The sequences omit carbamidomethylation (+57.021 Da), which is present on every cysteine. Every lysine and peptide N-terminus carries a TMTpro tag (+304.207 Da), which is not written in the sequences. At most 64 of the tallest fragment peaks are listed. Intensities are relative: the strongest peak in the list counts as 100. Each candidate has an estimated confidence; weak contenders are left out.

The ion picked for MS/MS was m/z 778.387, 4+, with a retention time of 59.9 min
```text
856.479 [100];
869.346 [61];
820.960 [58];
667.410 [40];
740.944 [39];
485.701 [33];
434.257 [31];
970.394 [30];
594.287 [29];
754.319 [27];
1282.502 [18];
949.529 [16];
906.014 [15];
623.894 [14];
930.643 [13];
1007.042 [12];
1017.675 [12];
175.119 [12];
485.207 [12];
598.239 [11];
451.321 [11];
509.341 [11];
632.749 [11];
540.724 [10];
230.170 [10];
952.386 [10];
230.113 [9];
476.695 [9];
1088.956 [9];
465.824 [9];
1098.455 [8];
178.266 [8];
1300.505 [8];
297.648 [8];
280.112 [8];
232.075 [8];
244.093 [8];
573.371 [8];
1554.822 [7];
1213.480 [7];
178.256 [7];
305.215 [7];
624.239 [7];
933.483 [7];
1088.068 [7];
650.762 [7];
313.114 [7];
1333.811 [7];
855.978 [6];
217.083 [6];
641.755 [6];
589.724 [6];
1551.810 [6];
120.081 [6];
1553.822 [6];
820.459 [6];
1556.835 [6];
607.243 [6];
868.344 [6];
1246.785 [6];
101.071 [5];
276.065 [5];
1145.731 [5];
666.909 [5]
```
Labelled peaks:
y_12++: 856.48
b_4: 869.35
y_11++: 820.96
y_9++: 667.41
y_10++: 740.94
b_1: 434.26
b_5: 970.39
b_2: 594.29
b_3: 754.32
b_8-H2O: 1282.50
y_14++: 949.53
y_13++: 906.01
y_8++: 623.89
y_5: 930.64
y_15++: 1007.04
y_6: 1017.68
y_1: 175.12
y_6++: 509.34
b_5-H2O: 952.39
int TQ: 230.11
y_5++: 465.82
b_6: 1098.46
b_8: 1300.51
int AC: 232.08
int QD: 244.09
y_7++: 573.37
b_7: 1213.48
intact tag: 305.22
y_9: 1333.81
int DT: 217.08
Imm-F: 120.08
y_8: 1246.79
Imm-Q: 101.07
int CD: 276.07
y_7: 1145.73
Top candidate: ECCDTQDSVACFSTQSPLLKR
P(correct): 0.99
Share of listed intensity explained: 73%; Bond coverage: 17 of 20; Protein: Vitamin D-binding protein (Gc, P21614); Location: 374-394; Precursor neutral mass: 3109.519 Da

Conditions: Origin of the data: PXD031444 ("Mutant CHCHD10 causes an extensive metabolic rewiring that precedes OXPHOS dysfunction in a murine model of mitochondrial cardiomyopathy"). Species of origin: Mus musculus. Sample conditions: material: heart. The peptides result from digestion with trypsin. The fragmentation method was HCD, and the measurements were made on Orbitrap Fusion Lumos.